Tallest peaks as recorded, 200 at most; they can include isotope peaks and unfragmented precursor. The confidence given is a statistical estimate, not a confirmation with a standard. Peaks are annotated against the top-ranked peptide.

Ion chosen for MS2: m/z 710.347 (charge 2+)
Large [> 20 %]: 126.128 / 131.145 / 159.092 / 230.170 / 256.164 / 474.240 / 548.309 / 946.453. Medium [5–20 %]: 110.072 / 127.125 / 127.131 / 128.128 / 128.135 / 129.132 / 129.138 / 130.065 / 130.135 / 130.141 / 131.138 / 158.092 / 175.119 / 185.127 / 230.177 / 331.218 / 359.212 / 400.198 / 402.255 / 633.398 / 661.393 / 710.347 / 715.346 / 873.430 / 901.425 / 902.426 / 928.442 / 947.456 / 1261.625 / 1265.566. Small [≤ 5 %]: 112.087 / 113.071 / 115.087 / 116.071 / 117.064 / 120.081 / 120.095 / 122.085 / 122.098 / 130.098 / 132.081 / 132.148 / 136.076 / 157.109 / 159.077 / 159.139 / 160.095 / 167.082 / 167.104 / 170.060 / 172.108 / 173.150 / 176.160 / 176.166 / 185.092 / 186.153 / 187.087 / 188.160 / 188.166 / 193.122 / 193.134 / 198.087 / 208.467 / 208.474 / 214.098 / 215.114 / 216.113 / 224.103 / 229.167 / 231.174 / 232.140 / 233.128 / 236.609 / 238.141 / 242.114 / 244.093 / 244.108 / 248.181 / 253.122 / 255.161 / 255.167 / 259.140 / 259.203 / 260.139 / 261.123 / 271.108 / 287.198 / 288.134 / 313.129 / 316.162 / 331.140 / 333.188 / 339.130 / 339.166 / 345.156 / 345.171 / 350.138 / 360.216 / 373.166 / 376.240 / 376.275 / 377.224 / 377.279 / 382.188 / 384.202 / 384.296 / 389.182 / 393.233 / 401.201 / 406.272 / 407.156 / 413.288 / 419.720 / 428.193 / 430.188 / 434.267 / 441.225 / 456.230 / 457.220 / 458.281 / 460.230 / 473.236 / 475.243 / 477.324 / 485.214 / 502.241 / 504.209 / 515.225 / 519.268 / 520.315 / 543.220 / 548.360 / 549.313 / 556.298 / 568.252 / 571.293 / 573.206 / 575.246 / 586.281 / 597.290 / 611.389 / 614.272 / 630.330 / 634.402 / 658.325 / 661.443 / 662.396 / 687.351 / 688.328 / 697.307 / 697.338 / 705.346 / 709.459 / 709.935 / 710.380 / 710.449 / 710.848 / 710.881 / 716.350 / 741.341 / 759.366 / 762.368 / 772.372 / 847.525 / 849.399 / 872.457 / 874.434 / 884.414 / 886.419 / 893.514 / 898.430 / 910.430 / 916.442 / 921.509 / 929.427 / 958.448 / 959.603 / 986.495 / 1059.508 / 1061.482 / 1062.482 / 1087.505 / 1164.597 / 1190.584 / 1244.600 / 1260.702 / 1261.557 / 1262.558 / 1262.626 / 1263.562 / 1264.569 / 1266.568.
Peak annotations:
y1 +R: 175.119
y2 +G: 232.140
y3 +T: 333.188
y4 +W: 519.268
y5 +W: 705.346
y6 +G: 762.368
y7 +S: 849.399
y8 +P: 946.453
y9 +D: 1061.482
b1 +[TMT6plex]-E: 359.212
b2 +D: 474.240
b3 +P: 571.293
b4 +S: 658.325
b5 +G: 715.346
b6 +W: 901.425
b7 +W: 1087.505
y1-H2O: 157.109
y1-NH3: 158.092
y2-NH3: 215.114
y3-NH3: 316.162
y4-NH3: 502.241
y8-H2O: 928.442
y8-NH3: 929.427
b2-H2O: 456.230
b5-H2O: 697.338
a1: 331.218
a4: 630.330
a5: 687.351
a6: 873.430
a7: 1059.508
precursor++: 710.347
internal TG: 159.077
internal PS-H2O: 167.082
internal PS: 185.092
internal GW-CO: 216.113
internal PSG-H2O: 224.103
internal PSG: 242.114
internal GW: 244.108
internal WT-CO: 260.139
internal WT: 288.134
internal SGW-H2O: 313.129
internal SGW: 331.140
internal WTG: 345.156
internal WW-CO: 345.171
internal WW: 373.166
internal PSGW: 428.193
internal GWW: 430.188
internal PSGWW: 614.272
imm(R-NH3): 112.087
imm(W): 159.092
whole tag: 230.170
reporter ion: 126.128
reporter ion: 127.125
reporter ion: 127.131
reporter ion: 128.128
reporter ion: 128.135
reporter ion: 129.132
reporter ion: 129.138
reporter ion: 130.135
reporter ion: 130.141
reporter ion: 131.138
reporter ion: 131.145
reporter ion isotope: 132.148
imm(W) isotope: 160.095
whole tag isotope: 231.174
b1 isotope: 360.216
b2 isotope: 475.243
precursor++ isotope: 710.848
b5 isotope: 716.350
a6 isotope: 874.434
b6 isotope: 902.426
y8 isotope: 947.456
y9 isotope: 1062.482
Best candidate: [TMT6plex]-EDPSGWWTGR [99%]
Modifications: a TMT 6/10/11-plex tag on the N-terminus; Molecular formula: C61[13C]4H91N16[15N]O19; Intensity explained: 69%; Backbone bonds with an ion: 9 of 9; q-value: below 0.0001; Protein: Unconventional myosin-Ie (MYO1E, Q12965); Location: 1083-1092; Species: Homo sapiens

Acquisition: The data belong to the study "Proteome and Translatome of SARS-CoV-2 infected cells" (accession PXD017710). The material is from Homo sapiens. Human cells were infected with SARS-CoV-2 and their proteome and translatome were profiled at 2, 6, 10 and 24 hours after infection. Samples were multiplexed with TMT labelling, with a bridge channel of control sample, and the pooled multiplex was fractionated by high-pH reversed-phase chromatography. The sample: run type: fraction series; material: cells; fraction: 4. The protein sample was treated with trypsin for digestion. Data were collected with HCD fragmentation on Q Exactive HF.